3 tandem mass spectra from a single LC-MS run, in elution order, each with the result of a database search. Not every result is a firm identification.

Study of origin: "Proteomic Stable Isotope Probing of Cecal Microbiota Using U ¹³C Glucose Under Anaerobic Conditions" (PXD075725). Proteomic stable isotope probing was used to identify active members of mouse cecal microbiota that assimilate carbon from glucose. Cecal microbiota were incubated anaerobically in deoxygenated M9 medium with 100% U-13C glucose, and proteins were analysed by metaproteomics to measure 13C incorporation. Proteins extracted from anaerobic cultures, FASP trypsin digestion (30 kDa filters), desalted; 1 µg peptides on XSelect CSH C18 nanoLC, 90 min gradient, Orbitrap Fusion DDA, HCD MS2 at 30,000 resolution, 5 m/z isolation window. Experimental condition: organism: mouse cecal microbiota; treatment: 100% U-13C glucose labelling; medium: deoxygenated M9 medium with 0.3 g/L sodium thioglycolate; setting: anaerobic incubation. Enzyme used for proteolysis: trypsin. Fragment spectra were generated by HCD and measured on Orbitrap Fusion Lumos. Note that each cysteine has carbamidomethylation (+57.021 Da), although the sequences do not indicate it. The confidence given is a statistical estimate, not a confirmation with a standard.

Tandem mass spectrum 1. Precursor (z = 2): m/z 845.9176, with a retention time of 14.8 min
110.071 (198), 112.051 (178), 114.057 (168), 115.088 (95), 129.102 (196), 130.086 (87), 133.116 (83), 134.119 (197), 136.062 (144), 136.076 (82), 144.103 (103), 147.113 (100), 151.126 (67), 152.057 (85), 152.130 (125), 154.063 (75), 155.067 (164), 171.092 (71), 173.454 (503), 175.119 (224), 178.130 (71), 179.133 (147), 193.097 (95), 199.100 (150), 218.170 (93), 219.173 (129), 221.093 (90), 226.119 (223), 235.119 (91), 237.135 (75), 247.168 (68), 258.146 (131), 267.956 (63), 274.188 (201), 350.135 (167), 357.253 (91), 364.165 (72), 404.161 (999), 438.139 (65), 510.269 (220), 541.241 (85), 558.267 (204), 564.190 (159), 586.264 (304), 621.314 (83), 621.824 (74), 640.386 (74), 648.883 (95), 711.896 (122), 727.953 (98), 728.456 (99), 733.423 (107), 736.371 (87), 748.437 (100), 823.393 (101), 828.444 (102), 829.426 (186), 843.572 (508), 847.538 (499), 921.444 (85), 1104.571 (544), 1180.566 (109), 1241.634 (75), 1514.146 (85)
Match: GYEVHPIASPEPHEK with an M+1 precursor
ID confidence: 99%
Peak assignments: {"imm(H)": 110.071, "y1-H2O": 129.102, "y1-NH3": 130.086, "imm(Y)": 136.076, "y1": 147.113, "a2": 193.097, "b2": 221.093, "y2-H2O": 258.146, "b3": 350.135, "int EPH": 364.165, "y4": 510.269, "a5": 558.267, "b5": 586.264, "y11++": 621.314, "y6": 736.371, "y7": 823.393, "y10": 1104.571, "b11": 1180.566, "y11": 1241.634}

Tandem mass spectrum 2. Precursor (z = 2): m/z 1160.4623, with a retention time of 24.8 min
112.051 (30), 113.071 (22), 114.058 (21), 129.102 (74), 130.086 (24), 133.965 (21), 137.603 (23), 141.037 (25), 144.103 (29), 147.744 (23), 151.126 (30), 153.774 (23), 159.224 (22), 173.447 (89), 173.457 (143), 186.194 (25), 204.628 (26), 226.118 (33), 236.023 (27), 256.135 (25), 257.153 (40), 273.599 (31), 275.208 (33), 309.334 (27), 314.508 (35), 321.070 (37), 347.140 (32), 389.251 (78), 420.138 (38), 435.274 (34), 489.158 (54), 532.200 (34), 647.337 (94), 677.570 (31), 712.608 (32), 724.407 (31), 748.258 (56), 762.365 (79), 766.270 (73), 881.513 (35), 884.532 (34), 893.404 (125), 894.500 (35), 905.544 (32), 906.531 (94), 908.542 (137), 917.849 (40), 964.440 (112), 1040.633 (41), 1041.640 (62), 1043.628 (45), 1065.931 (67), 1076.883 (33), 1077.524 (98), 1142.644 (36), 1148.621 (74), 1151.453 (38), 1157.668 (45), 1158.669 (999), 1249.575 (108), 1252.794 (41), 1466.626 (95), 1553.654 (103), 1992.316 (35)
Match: GMGTCCVSGCGDIAMDEENKK with an M+1 precursor
ID confidence: 99%
Peak assignments: {"y1-H2O": 129.102, "y1-NH3": 130.086, "y2": 275.208, "b4": 347.140, "y3": 389.251, "int CCV": 420.138, "b5-H2O": 489.158, "y5": 647.337, "b7-H2O": 748.258, "y6": 762.365, "b7": 766.270, "y7": 893.404, "y8": 964.440, "y19++": 1065.931, "y9": 1077.524, "prec-NH3++": 1151.453, "y11": 1249.575, "y13": 1466.626, "y14": 1553.654}

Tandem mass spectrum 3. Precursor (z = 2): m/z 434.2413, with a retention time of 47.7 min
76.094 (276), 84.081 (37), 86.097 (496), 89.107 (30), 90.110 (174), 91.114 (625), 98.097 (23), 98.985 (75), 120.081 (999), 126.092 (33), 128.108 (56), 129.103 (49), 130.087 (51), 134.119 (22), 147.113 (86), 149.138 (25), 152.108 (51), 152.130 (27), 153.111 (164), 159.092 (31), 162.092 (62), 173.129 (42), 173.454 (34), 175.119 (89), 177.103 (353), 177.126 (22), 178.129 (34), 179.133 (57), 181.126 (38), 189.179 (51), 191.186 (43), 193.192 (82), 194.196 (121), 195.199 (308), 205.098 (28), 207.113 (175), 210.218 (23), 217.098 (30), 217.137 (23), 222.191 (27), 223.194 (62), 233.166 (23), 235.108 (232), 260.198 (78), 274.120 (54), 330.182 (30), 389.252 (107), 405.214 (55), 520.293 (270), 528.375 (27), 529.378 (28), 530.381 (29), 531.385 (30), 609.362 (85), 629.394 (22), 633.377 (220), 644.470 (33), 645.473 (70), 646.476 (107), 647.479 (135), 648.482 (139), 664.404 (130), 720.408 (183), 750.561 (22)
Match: FSIMTLR
ID confidence: 50%
Competing matches: FSLMTLR 50%
Peak assignments (best match): {"imm(L/I)": 86.097, "imm(F)": 120.081, "y1": 175.119, "a2": 207.113, "b2-H2O": 217.098, "b2": 235.108, "b3-H2O": 330.182, "y3": 389.252, "y4": 520.293, "y5": 633.377, "y6": 720.408}